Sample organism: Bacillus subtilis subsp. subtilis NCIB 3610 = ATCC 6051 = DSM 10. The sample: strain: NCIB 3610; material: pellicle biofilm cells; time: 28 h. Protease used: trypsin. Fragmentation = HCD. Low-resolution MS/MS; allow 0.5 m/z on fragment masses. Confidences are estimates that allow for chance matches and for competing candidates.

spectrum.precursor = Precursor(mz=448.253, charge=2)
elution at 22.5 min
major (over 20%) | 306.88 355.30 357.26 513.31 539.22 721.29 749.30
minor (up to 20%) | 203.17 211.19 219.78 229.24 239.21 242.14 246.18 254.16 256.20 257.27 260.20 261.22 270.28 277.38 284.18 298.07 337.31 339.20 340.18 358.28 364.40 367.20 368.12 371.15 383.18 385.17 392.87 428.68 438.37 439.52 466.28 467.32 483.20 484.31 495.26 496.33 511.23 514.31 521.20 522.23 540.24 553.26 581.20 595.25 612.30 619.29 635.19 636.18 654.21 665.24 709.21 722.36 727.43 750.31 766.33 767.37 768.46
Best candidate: [-17.0265]-QGDVRPLK (near certain)
Mods: cyclisation to pyroglutamate on the N-terminus | Elemental formula: C39H66N12O12 | Calculated mass: 894.4923 Da | Cleavages seen: 6 of 7 | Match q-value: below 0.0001 | Source protein: Sulfite reductase [NADPH] flavoprotein alpha-component (cysJ, O32214) | Observed mass: 894.491 Da | Order taken from the database: Q1-G2
What each peak is:
* 242.14 = y2-H2O
* 256.20 = a3
* 260.20 = y2
* 270.28 = b5(2+)
* 284.18 = b3
* 306.88 = y5(2+)
* 339.20 = y3-H2O
* 357.26 = y3
* 358.28 = y3 M+1
* 383.18 = b4
* 496.33 = y4-NH3
* 511.23 = a5
* 513.31 = y4
* 514.31 = y4 M+1
* 521.20 = b5-H2O
* 539.22 = b5
* 540.24 = b5 M+1
* 612.30 = y5
* 619.29 = b6-NH3
* 636.18 = b6
* 727.43 = y6
* 749.30 = b7
* 750.31 = b7 M+1
* 766.33 = y7-H2O
* 767.37 = y7-NH3
* 768.46 = y7-NH3 M+1